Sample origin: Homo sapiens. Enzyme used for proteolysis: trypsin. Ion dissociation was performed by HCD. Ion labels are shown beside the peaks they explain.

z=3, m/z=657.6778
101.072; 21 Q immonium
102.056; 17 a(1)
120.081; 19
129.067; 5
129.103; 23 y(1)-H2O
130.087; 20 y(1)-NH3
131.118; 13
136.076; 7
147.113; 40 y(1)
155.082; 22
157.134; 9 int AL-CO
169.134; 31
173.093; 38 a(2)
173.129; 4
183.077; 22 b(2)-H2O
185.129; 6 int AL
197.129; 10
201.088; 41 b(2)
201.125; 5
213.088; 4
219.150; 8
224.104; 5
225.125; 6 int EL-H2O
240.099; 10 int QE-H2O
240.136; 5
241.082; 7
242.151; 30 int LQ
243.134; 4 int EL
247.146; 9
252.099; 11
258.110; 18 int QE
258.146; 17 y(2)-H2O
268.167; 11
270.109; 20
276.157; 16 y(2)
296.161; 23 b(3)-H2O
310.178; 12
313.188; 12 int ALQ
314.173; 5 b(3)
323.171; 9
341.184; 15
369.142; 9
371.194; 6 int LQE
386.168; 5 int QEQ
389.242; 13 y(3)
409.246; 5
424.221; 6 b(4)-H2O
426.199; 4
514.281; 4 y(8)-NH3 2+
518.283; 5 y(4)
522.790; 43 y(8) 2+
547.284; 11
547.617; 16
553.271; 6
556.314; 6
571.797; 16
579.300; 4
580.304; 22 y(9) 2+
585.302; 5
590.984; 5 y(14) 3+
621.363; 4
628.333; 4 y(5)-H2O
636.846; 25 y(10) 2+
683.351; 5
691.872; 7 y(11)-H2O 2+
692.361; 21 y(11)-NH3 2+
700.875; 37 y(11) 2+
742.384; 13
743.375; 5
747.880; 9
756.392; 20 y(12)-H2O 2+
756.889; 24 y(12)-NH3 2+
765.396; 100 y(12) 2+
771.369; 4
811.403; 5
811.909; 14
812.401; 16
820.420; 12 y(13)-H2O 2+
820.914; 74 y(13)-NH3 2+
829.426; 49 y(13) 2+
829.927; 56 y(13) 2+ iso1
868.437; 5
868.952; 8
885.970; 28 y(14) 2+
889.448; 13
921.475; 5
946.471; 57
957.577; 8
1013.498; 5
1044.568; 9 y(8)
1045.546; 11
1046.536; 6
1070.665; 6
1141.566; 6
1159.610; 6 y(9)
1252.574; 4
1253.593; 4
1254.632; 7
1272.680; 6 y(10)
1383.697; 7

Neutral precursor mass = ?
It comes to 1970.012 Da, via (m/z − 1.00728) × 3.

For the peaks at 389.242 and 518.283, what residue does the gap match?
The gap comes to 129.041. The residue that fits is glutamate (E), residue mass 129.043.

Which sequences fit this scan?
EALQEQLDERLQELEK
Reliability: firm, 99%